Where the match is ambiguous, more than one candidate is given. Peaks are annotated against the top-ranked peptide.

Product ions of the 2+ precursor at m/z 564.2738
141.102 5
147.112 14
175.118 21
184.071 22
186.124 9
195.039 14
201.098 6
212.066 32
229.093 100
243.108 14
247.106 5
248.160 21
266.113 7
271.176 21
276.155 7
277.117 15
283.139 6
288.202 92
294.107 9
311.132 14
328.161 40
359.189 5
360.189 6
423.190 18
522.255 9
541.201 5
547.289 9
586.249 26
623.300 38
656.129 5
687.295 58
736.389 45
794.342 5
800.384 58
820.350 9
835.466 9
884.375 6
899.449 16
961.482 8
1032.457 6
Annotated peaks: 147.112 [y1 +K], 276.155 [y2 +E], 423.190 [y3 +M(ox)], 586.249 [y4 +Y], 687.295 [y5 +T], 800.384 [y6 +I], 899.449 [y7 +V], 229.093 [b2 +NN], 328.161 [b3 +V], 359.189 [y3-64], 522.255 [y4-64], 623.300 [y5-64], 736.389 [y6-64], 212.066 [b2-17], 311.132 [b3-17], 201.098 [a2]
Putative IDs:
1. NNVITYM(ox)EK (confidence 99%)
PTMs: oxidation on M7; Theoretical neutral mass: 1126.5329 Da; Bonds covered: 7 of 8; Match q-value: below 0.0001; Source protein: AMP-ligase (B9G79_03625, A0A1Z3N5G0); Residues: 248-256; Organism: Bdellovibrio bacteriovorus; Order not fixed by the main ion series: none

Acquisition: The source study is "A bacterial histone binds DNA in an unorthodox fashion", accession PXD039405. Sample details: organism: Bdellovibrio bacteriovorus; material: cells; extract: whole cell extract; method: Q Exactive, HCD, 120 min gradient. Cleaved with trypsin. Method used for fragmentation: HCD.